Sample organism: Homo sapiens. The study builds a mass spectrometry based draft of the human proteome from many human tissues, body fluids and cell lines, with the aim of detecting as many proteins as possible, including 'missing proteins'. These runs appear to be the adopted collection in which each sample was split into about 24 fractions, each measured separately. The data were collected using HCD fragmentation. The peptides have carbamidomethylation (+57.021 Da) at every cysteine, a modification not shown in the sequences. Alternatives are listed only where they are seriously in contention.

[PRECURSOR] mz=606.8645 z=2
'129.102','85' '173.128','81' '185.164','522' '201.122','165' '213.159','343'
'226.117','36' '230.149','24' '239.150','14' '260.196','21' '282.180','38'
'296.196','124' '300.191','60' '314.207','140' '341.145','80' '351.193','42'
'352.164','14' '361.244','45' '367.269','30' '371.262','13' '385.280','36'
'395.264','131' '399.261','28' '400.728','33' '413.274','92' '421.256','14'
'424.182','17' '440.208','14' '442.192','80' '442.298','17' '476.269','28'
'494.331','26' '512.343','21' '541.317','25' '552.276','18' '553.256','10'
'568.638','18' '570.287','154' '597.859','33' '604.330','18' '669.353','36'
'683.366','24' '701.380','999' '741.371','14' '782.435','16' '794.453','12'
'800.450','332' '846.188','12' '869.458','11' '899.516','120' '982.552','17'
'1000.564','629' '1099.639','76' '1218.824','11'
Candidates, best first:
1. IVTVVPQDTKL	firm, 99%
Modifications: none
Molecular formula: C55H97N13O17
Cleavages seen: 10 of 10
From protein: Elongator complex protein 1 (ELP1, O95163)
Residues: 697-707
Protein's organism: Homo sapiens
Order taken from the database: none
Marked peaks: 260.196 (y2 +KL), 361.244 (y3 +T), 476.269 (y4 +D), 604.330 (y5 +Q), 701.380 (y6 +P), 351.193 (y6(2+)), 800.450 (y7 +V), 400.728 (y7(2+)), 899.516 (y8 +V), 1000.564 (y9 +T), 1099.639 (y10 +V), 213.159 (b2 +IV), 314.207 (b3 +T), 413.274 (b4 +V), 512.343 (b5 +V), 541.317 (b10(2+)), 683.366 (y6-H2O), 782.435 (y7-H2O), 982.552 (y9-H2O), 296.196 (b3-H2O), 395.264 (b4-H2O), 494.331 (b5-H2O), 185.164 (a2), 385.280 (a4), 597.859 (p-H2O(2+)), 173.128 (VT-CO internal), 201.122 (VT internal), 226.117 (PQ internal), 230.149 (TK internal), 282.180 (VTV-H2O internal), 300.191 (VTV internal), 341.145 (PQD internal), 399.261 (VTVV internal), 442.192 (PQDT internal), 570.287 (PQDTK internal)